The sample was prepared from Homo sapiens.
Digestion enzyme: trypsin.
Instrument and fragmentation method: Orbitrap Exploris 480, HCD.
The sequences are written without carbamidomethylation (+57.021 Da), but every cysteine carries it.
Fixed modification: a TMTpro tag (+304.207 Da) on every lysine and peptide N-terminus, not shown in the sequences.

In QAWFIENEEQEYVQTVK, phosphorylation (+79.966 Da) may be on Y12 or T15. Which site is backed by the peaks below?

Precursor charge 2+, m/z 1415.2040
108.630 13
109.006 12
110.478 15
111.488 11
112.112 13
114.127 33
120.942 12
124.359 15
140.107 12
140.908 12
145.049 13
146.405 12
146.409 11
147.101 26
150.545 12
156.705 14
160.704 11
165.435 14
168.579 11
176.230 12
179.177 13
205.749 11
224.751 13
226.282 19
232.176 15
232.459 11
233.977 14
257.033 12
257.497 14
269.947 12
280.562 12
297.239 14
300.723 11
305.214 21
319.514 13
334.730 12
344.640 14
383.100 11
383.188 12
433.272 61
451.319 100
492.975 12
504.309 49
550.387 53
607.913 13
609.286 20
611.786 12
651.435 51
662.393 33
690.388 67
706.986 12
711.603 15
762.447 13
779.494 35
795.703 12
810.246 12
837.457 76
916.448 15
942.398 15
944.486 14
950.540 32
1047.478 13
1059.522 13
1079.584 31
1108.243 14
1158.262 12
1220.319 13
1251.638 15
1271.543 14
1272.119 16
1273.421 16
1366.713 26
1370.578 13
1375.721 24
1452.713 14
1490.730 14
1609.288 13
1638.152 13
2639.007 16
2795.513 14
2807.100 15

Position of the modification: Y12. Written out: QAWFIENEEQEY(+79.97)VQTVK. The ion evidence from y3 at 651.435 and y4 at 779.494 matches a modified Y12 and not a modification on T15.

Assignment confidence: high
Annotated peaks: 451.319 -> y1, 550.387 -> y2, 651.435 -> y3, 779.494 -> y4, 433.272 -> b1, 504.309 -> b2, 690.388 -> b3, 837.457 -> b4, 950.540 -> b5, 1079.584 -> b6, 662.393 -> a3, 305.214 -> cleaved tag